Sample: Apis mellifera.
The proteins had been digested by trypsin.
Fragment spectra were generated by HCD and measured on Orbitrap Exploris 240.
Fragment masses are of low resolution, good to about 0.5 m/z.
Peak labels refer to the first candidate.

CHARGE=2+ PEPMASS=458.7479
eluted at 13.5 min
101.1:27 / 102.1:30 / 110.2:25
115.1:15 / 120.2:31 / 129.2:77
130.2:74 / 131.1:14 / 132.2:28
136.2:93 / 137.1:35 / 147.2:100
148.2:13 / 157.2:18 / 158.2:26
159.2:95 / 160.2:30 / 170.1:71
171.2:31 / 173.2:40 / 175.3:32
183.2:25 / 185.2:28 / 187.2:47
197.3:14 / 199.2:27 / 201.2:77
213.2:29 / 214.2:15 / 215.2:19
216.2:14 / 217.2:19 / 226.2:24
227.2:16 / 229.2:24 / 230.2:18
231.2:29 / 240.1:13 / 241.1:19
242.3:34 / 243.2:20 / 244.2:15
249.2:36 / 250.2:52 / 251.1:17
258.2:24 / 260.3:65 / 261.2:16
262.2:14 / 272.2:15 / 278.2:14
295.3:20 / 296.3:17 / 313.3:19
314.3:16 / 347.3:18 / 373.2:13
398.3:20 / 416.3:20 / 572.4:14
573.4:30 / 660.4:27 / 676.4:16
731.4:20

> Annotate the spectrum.
ion	m/z
y1	147.2
y1-H2O	129.2
y2	260.3
y2-H2O	242.3
b2	258.2
y3	347.3
y5	572.4
b2-H2O	240.1

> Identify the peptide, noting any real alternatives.
WASPQSIK (95%)

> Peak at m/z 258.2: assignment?
Peak at m/z 258.2, assigned b2: the first 2 residues (WA), charge 1+.